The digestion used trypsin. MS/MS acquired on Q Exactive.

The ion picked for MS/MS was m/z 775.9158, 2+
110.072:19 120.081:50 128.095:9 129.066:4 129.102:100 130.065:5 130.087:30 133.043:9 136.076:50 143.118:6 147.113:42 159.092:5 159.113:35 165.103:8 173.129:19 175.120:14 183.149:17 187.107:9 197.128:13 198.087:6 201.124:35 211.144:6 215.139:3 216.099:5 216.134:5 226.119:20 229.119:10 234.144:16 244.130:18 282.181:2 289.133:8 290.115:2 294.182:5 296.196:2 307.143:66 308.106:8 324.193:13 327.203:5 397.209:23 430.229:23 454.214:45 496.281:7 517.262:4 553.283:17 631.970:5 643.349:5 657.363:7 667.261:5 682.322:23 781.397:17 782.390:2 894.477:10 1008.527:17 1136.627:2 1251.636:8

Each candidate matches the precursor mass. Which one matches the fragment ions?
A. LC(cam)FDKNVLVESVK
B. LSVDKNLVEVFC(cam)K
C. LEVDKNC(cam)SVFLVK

(B)
Matched ions (b and y): 1 for A, 12 for B and 1 for C.

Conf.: 99%
Fragment ions: {"120.08": "Imm-F", "129.10": "y1-18", "130.09": "y1-17", "133.04": "Imm-C(cam)", "147.11": "y1", "159.11": "int SV-28", "173.13": "a2", "187.11": "int SV", "201.12": "b2", "216.13": "int DK-28", "229.12": "int VE", "244.13": "int DK", "282.18": "b3-18", "289.13": "y2-18", "290.12": "y2-17", "307.14": "y2", "308.11": "int FC(cam)", "327.20": "int NLV", "397.21": "b4-18", "430.23": "int SVDK", "454.21": "y3", "553.28": "y4", "657.36": "b6", "682.32": "y5", "781.40": "y6", "894.48": "y7", "1008.53": "y8", "1136.63": "y9", "1251.64": "y10"}